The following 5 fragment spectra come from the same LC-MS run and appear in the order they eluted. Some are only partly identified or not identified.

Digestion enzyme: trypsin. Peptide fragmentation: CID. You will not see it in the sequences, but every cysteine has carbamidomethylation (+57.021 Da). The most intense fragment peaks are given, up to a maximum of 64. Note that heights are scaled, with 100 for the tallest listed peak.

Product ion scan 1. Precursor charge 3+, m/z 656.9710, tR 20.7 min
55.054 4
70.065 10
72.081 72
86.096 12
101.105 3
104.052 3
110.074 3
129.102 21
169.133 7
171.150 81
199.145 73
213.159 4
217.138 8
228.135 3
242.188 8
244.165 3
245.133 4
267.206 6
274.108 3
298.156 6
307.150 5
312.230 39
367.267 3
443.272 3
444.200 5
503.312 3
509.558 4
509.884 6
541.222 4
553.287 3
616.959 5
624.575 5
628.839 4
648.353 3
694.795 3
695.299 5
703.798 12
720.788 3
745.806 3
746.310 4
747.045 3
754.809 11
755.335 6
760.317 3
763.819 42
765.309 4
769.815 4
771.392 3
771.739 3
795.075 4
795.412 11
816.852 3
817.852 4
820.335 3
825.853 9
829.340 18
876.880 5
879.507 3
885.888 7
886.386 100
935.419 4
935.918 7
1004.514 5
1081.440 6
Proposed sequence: unidentified

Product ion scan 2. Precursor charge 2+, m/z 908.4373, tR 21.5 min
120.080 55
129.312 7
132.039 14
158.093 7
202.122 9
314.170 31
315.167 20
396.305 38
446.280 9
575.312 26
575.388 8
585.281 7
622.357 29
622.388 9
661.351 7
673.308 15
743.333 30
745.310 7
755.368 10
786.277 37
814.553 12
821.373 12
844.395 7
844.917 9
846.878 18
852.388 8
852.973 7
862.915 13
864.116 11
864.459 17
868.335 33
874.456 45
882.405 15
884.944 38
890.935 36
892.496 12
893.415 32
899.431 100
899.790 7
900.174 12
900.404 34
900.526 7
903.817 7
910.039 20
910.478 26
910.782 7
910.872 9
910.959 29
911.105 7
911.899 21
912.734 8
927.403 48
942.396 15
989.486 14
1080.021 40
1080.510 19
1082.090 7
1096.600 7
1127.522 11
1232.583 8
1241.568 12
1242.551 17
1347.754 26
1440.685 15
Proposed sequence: no reliable match

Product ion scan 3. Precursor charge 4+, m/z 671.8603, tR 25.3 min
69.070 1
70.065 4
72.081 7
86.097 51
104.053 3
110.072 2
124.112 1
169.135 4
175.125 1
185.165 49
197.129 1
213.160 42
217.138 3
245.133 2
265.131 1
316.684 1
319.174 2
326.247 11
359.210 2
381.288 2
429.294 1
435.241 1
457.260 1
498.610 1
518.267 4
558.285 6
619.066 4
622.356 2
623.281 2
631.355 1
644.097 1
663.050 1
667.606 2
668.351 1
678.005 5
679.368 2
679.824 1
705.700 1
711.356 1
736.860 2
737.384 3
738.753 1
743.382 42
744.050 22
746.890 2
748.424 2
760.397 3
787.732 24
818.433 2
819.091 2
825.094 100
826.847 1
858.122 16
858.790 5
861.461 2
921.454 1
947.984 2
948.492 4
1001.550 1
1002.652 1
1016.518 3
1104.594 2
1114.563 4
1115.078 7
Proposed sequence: IVLMPVHTDADIDKIQLEIQAGSR and a sodium ion in place of a proton (+21.982 Da), position not fixed by the fragments (tentative)
Peak identities: 319.174 (y3+) | 518.267 (y5+) | 631.355 (y6+) | 760.397 (y7+) | 1001.550 (y9+) | 679.368 (y12++) | 947.984 (y17++) | 1016.518 (y18++) | 678.005 (y18+++) | 1114.563 (y20++) | 743.382 (y20+++) | 213.160 (b2+) | 326.247 (b3+) | 185.165 (a2+) | 667.606 (precursor-NH3++++) | 169.135 (PV-CO internal) | 197.129 (PV internal) | 217.138 (LM-CO internal) | 245.133 (LM internal) | 70.065 (P immonium) | 72.081 (V immonium) | 86.097 (L/I immonium) | 104.053 (M immonium) | 110.072 (H immonium) | 948.492 (y17++ isotope)

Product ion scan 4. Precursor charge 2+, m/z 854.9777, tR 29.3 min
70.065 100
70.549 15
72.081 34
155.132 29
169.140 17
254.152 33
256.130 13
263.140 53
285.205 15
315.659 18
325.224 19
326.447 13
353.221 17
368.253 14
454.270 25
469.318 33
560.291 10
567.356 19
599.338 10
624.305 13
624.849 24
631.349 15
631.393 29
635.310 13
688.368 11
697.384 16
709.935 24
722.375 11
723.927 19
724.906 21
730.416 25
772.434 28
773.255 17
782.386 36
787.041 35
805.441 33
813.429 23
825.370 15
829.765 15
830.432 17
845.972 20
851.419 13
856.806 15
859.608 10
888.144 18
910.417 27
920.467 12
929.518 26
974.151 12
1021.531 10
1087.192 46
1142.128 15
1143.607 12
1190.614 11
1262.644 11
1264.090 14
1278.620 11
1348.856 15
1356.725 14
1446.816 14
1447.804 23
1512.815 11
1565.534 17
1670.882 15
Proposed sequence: VPGVTLYYQGLRVPF (firm)
Chemical formula: C83H125N19O20 | Theoretical neutral mass: 1707.9348 Da
Peak identities: 263.140 (y2+) | 631.393 (y5+) | 1356.725 (y11+) | 1512.815 (y13+) | 805.441 (y14++) | 254.152 (b3+) | 353.221 (b4+) | 454.270 (b5+) | 567.356 (b6+) | 730.416 (b7+) | 1021.531 (b9+) | 1446.816 (b13+) | 772.434 (b14++) | 325.224 (a4+) | 845.972 (precursor-H2O++) | 631.349 (PGVTLY internal) | 70.065 (P immonium) | 72.081 (V immonium)

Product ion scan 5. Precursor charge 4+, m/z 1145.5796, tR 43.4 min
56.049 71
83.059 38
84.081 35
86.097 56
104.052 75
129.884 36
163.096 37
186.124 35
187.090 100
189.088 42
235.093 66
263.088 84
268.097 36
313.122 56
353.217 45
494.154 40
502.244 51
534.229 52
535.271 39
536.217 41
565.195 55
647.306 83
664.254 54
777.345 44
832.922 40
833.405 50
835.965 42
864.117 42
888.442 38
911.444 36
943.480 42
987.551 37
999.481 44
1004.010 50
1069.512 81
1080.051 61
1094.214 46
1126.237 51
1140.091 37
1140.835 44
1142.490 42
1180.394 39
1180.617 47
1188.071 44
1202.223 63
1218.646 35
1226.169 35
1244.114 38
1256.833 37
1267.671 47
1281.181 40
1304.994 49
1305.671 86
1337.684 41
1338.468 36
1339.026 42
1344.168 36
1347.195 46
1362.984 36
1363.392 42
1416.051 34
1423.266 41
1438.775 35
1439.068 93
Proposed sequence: no reliable match